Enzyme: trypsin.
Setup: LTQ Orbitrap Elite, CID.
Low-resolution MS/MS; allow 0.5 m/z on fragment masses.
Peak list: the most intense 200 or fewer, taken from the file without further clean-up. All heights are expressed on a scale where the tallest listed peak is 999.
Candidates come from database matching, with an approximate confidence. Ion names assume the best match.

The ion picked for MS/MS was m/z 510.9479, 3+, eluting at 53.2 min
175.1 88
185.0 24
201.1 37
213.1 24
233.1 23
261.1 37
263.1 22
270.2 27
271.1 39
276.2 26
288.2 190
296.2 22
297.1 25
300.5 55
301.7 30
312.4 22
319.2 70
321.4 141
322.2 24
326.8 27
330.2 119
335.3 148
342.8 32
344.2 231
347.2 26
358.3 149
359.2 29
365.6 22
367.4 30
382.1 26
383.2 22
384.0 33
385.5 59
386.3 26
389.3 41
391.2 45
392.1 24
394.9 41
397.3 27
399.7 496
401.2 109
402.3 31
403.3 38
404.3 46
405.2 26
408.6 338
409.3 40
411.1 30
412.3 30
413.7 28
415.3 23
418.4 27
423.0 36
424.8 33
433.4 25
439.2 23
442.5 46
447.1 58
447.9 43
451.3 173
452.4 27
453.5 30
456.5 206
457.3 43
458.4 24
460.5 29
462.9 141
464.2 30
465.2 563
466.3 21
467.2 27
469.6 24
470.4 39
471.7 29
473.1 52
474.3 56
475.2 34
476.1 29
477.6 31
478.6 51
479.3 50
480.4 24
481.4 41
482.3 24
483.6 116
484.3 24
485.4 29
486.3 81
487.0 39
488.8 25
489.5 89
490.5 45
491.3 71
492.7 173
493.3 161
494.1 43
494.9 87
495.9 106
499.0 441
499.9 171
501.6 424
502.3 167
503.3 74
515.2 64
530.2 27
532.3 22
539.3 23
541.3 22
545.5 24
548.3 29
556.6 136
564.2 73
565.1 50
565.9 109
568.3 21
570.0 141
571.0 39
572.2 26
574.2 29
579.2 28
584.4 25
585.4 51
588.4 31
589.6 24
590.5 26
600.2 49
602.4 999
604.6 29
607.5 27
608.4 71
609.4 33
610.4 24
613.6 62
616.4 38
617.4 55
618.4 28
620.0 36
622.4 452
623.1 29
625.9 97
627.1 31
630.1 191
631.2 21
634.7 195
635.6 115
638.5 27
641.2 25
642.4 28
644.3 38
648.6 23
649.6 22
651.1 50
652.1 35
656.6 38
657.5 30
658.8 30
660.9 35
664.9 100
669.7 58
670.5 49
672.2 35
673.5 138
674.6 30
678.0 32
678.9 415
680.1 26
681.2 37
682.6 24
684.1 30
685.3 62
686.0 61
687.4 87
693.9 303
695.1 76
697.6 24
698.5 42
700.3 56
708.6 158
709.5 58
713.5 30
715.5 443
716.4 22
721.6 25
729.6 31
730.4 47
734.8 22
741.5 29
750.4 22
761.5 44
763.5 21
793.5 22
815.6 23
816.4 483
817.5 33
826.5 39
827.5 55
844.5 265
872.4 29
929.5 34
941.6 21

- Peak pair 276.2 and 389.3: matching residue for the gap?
  That is a gap of 113.1, so it matches leucine or isoleucine (L/I) (residue mass 113.1).

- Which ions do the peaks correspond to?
  175.1 is y1 +R | 288.2 is y2 +I | 401.2 is y3 +L | 602.4 is y5 +SN | 715.5 is y6 +I | 358.3 is y6²⁺ | 844.5 is y7 +E | 276.2 is b2 +M(ox)K | 389.3 is b3 +L | 687.4 is b6 +NPS | 344.2 is b6²⁺ | 816.4 is b7 +E | 408.6 is b7²⁺ | 929.5 is b8 +I | 465.2 is b8²⁺ | 565.9 is b10²⁺ +SN | 622.4 is b11²⁺ +L | 678.9 is b12²⁺ +I | 486.3 is b4-NH3 | 335.3 is b6-H2O²⁺ | 399.7 is b7-H2O²⁺ | 402.3 is y3+i | 716.4 is y6+i | 817.5 is b7+i

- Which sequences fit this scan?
  1. M(ox)KLNPSEISNLIR [99%]

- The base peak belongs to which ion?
  What appears at m/z 602.4 is y5, namely the last 5 residues (SNLIR), charge 1+.

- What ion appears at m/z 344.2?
  Peak at m/z 344.2, assigned b6²⁺: the first 6 residues (MKLNPS), charge 2+.

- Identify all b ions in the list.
  b2, b3, b6, b7, b8, b10, b11 and b12.